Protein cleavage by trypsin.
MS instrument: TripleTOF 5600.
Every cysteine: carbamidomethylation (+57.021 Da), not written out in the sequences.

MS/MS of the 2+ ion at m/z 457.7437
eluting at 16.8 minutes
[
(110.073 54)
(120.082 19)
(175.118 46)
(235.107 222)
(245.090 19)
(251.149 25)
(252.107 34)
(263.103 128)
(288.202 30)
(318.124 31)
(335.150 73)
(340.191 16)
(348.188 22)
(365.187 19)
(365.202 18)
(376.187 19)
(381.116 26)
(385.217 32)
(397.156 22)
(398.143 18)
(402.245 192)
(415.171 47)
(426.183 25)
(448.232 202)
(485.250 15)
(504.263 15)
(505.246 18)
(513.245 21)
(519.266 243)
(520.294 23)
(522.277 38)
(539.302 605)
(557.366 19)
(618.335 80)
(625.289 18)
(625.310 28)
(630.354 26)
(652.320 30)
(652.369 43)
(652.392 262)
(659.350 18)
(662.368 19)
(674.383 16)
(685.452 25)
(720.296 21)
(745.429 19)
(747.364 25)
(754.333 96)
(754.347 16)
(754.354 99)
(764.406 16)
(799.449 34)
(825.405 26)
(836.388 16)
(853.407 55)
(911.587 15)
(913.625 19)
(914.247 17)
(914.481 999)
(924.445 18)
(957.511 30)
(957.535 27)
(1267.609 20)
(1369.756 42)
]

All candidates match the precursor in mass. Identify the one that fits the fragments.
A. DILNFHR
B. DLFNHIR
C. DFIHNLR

C; DFIHNLR.

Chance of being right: 99%
Fragment matches:
* 110.073 = immonium H
* 120.082 = immonium F
* 175.118 = y1
* 235.107 = a2
* 245.090 = b2-H2O
* 263.103 = b2
* 288.202 = y2
* 348.188 = a3
* 376.187 = b3
* 385.217 = y3-NH3
* 402.245 = y3
* 485.250 = a4
* 513.245 = b4
* 522.277 = y4-NH3
* 539.302 = y4
* 652.392 = y5
* 799.449 = y6
* 914.481 = precursor